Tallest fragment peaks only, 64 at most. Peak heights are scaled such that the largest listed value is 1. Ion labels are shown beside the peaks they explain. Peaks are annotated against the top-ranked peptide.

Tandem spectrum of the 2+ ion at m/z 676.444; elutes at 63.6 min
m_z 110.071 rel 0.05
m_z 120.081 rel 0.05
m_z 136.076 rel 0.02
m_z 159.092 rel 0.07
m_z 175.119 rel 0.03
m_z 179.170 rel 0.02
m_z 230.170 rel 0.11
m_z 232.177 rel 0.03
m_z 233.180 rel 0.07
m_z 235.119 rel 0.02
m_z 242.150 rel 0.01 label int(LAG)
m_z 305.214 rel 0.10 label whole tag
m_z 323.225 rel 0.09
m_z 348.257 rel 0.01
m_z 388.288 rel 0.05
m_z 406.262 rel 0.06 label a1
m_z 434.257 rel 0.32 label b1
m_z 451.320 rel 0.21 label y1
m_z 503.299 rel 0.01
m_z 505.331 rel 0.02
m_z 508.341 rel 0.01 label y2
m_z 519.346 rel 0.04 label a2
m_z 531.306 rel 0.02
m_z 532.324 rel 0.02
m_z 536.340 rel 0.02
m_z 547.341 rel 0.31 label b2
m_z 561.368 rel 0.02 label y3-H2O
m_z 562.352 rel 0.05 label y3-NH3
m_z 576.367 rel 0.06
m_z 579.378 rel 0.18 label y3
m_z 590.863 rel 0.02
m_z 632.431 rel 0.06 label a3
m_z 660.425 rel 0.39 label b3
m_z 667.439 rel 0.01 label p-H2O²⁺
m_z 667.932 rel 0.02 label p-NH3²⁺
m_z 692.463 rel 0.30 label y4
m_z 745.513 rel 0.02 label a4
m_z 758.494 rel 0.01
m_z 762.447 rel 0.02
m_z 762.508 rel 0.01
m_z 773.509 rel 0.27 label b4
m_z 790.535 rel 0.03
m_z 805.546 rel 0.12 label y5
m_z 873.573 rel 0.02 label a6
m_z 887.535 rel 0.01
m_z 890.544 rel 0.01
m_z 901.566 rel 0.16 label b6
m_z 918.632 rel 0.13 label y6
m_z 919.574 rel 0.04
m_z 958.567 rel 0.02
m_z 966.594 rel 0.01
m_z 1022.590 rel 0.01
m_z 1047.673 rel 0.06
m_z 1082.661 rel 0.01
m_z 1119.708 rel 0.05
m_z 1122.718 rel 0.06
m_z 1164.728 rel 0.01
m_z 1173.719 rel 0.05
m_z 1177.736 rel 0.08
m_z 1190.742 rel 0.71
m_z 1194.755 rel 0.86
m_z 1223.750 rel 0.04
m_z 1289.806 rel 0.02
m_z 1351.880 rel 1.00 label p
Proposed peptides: {"(tmtpro)-ELILAGK(tmtpro)": "60%", "(tmtpro)-ELLLAGK(tmtpro)": "40%"}
The I/L forms fit the peaks equally well.
Neutral mass: 1350.873 Da

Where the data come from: Organism: Rattus norvegicus. The sample: material: hippocampus; time: aged (70 weeks old at start); tmt mix: ethanol gavage and water gavage rats; fraction: 10. Proteins were digested with trypsin. Spectrometer: Q Exactive HF.